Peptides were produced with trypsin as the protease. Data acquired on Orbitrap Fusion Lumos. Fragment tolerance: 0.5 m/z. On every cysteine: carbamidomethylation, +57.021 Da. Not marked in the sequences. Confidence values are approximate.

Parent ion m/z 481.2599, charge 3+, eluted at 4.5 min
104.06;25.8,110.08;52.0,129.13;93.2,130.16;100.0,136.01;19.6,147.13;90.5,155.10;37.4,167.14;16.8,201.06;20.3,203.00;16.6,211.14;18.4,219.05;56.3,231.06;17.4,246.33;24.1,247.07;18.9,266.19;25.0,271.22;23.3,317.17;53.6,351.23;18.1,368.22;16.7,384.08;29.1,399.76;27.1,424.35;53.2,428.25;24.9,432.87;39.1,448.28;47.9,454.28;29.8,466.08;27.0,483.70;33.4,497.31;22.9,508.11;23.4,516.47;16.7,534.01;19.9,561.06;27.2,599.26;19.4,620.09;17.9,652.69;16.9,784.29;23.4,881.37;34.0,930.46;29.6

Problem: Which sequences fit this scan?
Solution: M[Oxidation]VHKPSGQIMAVK 0.95

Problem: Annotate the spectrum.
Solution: 104.06 M immonium; 110.08 H immonium; 129.13 y(1)-H2O; 147.13 y(1); 219.05 a(2); 246.33 y(2); 247.07 b(2); 317.17 y(3); 368.22 b(7)-H2O++; 384.08 b(3); 448.28 y(4); 466.08 y(9)++; 561.06 y(5); 599.26 b(11)++; 881.37 b(8); 930.46 y(9)

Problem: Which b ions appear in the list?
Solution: b2, b3, b8 and b11.